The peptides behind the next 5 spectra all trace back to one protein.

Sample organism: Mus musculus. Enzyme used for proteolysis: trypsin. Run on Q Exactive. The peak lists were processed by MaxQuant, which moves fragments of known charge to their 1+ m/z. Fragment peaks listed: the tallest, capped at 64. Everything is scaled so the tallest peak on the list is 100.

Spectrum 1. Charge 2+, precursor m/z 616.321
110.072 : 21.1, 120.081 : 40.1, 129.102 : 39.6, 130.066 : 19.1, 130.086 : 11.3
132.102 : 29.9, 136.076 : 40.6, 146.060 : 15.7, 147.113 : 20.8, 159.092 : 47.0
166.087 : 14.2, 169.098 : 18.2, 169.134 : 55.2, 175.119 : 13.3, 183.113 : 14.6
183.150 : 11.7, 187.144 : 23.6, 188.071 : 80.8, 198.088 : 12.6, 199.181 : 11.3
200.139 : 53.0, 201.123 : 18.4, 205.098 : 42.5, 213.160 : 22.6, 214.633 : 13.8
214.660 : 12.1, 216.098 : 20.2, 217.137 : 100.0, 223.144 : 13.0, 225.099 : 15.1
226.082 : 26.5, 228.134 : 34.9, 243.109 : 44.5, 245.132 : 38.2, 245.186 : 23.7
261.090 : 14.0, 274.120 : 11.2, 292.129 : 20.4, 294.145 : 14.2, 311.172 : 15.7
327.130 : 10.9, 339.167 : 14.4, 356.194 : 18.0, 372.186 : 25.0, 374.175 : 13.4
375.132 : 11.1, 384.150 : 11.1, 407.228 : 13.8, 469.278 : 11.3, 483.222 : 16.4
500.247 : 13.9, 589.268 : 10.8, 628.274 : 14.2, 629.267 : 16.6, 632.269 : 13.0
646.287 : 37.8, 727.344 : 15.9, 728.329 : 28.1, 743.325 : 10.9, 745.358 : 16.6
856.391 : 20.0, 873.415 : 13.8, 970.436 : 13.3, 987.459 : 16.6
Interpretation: IMENTGVQNLL
Probability: 99%
Interpreted peaks: 132.102 = y1, 245.186 = y2, 245.132 = b2, 374.175 = b3, 589.268 = b5, 646.287 = b6, 745.358 = b7, 873.415 = b8, 987.459 = b9, 469.278 = y4-H2O, 628.274 = b6-H2O, 629.267 = b6-NH3, 727.344 = b7-H2O, 728.329 = b7-NH3, 856.391 = b8-NH3, 970.436 = b9-NH3, 217.137 = a2, 356.194 = int(QNL), 372.186 = int(NTGV), 375.132 = int(MEN)

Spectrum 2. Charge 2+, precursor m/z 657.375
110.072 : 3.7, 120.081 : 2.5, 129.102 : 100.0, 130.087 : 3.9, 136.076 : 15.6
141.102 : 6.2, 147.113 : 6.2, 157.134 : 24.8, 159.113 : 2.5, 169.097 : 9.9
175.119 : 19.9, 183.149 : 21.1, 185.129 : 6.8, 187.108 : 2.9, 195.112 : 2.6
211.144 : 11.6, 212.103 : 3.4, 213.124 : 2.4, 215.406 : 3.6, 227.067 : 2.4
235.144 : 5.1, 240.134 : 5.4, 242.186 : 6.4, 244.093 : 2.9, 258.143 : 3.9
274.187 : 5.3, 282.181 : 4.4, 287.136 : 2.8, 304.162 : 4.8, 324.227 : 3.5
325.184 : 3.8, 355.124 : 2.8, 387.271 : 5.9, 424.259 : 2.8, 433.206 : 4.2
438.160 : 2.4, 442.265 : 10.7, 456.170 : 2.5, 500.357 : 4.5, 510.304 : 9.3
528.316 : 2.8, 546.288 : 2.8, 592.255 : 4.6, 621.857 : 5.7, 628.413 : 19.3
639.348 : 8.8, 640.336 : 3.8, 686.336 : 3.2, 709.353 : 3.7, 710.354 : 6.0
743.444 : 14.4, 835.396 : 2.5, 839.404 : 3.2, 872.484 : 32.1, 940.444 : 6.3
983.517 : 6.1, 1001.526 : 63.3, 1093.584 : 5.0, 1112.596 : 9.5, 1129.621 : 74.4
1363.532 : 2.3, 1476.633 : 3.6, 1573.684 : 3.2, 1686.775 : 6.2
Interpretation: ALKEEDQLLVR
Probability: 99%
Interpreted peaks: 175.119 = y1, 274.187 = y2, 387.271 = y3, 500.357 = y4, 628.413 = y5, 743.444 = y6, 872.484 = y7, 1001.526 = y8, 1129.621 = y9, 621.857 = y10 2+, 185.129 = b2, 442.265 = b4, 686.336 = b6, 983.517 = y8-H2O, 1112.596 = y9-NH3, 424.259 = b4-H2O, 157.134 = a2, 240.134 = int(KE-H2O), 242.186 = int(LK), 244.093 = int(DQ), 258.143 = int(KE)

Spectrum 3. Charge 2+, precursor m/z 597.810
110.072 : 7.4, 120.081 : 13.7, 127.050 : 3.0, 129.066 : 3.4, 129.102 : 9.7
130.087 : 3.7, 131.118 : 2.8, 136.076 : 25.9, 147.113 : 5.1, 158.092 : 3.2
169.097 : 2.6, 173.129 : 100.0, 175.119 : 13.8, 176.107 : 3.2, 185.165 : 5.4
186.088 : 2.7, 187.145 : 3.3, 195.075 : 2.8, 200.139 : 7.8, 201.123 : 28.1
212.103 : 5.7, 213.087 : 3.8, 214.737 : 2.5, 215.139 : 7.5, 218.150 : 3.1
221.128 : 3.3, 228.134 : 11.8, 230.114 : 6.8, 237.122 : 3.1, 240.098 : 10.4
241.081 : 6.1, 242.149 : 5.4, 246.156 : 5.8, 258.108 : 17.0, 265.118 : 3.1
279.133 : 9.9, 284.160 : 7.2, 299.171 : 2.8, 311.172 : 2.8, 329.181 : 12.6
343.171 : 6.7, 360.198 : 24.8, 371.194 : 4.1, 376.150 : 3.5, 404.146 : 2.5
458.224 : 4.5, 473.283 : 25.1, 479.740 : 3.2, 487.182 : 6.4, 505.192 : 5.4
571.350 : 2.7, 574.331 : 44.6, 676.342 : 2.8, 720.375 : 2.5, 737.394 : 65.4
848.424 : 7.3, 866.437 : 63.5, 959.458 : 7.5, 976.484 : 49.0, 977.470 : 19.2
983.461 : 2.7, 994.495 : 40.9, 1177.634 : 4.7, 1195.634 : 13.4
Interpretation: SLQEYTINAR
Probability: 99%
Interpreted peaks: 175.119 = y1, 246.156 = y2, 360.198 = y3, 473.283 = y4, 574.331 = y5, 737.394 = y6, 866.437 = y7, 994.495 = y8, 201.123 = b2, 329.181 = b3, 458.224 = b4, 158.092 = y1-NH3, 343.171 = y3-NH3, 848.424 = y7-H2O, 976.484 = y8-H2O, 977.470 = y8-NH3, 311.172 = b3-H2O, 173.129 = a2, 186.088 = int(NA), 187.145 = int(TI-CO), 200.139 = int(IN-CO), 215.139 = int(TI), 228.134 = int(IN), 230.114 = int(QE-CO), 237.122 = int(YT-CO), 240.098 = int(QE-H2O), 242.149 = int(LQ), 258.108 = int(QE), 265.118 = int(YT), 299.171 = int(INA), 371.194 = int(LQE), 136.076 = imm(Y)

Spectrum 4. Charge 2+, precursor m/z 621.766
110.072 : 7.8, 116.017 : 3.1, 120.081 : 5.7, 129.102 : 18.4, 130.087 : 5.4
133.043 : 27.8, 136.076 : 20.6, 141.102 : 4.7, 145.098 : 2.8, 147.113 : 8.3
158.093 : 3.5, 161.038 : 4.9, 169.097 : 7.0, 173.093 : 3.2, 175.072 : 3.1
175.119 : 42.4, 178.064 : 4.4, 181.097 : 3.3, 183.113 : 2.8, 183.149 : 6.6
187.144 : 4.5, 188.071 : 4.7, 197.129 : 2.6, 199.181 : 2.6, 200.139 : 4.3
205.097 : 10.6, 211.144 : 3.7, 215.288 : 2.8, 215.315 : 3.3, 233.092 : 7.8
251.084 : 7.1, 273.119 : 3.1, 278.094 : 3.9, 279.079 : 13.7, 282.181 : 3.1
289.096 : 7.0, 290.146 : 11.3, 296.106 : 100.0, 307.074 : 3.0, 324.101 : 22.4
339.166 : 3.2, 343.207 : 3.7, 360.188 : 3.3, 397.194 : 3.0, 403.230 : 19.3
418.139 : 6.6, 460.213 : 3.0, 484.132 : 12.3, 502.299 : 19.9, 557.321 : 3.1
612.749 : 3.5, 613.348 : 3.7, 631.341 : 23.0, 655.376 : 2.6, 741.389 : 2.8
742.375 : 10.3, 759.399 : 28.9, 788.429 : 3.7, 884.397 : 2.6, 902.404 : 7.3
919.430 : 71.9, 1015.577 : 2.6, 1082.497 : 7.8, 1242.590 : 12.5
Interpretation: C[+57.0215]YC[+57.0215]QEVLDR
Probability: 99%
Interpreted peaks: 175.119 = y1, 290.146 = y2, 403.230 = y3, 502.299 = y4, 631.341 = y5, 759.399 = y6, 919.430 = y7, 1082.497 = y8, 324.101 = b2, 484.132 = b3, 158.093 = y1-NH3, 273.119 = y2-NH3, 741.389 = y6-H2O, 742.375 = y6-NH3, 902.404 = y7-NH3, 133.043 = a1, 296.106 = a2, 289.096 = int(C[+57.0215]Q), 418.139 = int(C[+57.0215]QE), 136.076 = imm(Y)

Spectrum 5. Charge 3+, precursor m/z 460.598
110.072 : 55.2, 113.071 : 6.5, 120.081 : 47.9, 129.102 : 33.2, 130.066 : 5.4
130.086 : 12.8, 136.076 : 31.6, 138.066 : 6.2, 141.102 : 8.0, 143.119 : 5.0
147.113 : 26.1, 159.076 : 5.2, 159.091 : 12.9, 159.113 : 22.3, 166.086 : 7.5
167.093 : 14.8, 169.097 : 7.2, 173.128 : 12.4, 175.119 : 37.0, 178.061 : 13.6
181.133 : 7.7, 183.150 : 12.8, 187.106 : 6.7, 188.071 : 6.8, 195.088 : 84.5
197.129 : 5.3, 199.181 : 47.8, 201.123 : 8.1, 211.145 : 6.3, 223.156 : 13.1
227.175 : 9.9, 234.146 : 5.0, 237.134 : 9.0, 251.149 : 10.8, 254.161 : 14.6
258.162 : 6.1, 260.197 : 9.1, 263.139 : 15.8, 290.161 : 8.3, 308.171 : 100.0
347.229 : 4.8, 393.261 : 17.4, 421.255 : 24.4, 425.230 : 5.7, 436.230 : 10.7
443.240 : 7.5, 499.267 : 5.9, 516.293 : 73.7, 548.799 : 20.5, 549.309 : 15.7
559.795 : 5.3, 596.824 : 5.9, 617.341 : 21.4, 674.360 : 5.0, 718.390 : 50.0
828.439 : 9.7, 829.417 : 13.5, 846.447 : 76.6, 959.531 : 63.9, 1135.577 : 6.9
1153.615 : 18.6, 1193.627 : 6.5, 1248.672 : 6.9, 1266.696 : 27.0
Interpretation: ILGHIQTTPRPF
Probability: 99%
Interpreted peaks: 166.086 = y1, 263.139 = y2, 516.293 = y4, 617.341 = y5, 718.390 = y6, 846.447 = y7, 959.531 = y8, 548.799 = y9 2+, 1153.615 = y10, 1266.696 = y11, 227.175 = b2, 421.255 = b4, 499.267 = y4-NH3, 828.439 = y7-H2O, 829.417 = y7-NH3, 199.181 = a2, 393.261 = a4, 167.093 = int(GH-CO), 195.088 = int(GH), 223.156 = int(HI-CO), 251.149 = int(HI), 254.161 = int(PR), 308.171 = int(LGH), 436.230 = int(GHIQ), 110.072 = imm(H), 120.081 = imm(F)

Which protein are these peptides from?
Glycerol-3-phosphate acyltransferase 2, mitochondrial (Gpat2, Q14DK4).

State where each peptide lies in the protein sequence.
IMENTGVQNLL (114-124), ILGHIQTTPRPF (148-159), SLQEYTINAR (383-392), ALKEEDQLLVR (434-444), CYCQEVLDR (619-627).

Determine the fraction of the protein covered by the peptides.
53 of the 801 residues, or 7%.